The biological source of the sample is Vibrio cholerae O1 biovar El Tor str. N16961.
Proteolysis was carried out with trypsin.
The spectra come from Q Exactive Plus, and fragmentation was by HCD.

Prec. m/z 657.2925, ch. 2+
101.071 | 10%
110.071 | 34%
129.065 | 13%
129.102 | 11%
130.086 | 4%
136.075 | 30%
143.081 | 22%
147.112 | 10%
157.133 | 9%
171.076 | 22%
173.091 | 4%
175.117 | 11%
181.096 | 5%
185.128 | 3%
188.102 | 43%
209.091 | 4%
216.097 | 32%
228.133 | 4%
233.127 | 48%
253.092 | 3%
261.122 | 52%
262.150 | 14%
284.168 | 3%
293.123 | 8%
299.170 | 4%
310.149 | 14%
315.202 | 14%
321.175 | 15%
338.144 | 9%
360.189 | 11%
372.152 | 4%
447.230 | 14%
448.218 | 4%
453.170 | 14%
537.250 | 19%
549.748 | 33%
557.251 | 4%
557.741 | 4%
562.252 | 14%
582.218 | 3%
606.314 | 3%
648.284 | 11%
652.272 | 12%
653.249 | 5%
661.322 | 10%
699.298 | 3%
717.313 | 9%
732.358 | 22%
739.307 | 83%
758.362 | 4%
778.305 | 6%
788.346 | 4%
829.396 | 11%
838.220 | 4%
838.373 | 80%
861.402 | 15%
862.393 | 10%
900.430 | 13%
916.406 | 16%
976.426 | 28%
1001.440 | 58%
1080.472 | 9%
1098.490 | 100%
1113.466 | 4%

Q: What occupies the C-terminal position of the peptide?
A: Lysine (K).

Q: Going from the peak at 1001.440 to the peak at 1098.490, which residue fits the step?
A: Measured gap 97.050 versus residue mass 97.053: a match to proline (P).

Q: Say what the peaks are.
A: y1-18 = 129.102 | y1-17 = 130.086 | Imm-Y = 136.075 | y1 = 147.112 | a2 = 188.102 | b2 = 216.097 | int. PY-28 = 233.127 | int. PY = 261.122 | y3 = 321.175 | int. PYV = 360.189 | y5 = 537.250 | y10(2+) = 549.748 | int. PYVSD = 562.252 | parent-18(2+) = 648.284 | y6 = 652.272 | y7 = 739.307 | y8 = 838.373 | y9 = 1001.440 | y10-18 = 1080.472 | y10 = 1098.490

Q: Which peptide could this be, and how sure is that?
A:
* NTPYVSDTDSSK: confident, 99%

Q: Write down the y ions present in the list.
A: y1, y3, y5, y6, y7, y8, y9 and y10.

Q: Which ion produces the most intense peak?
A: The signal at m/z 1098.490 is annotated y10: the last 10 residues (PYVSDTDSSK), charge 1+.

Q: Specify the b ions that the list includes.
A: b2.

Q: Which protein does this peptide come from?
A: Adenosylcobinamide-GDP ribazoletransferase (cobS, Q9KSL8), residues 163 to 174.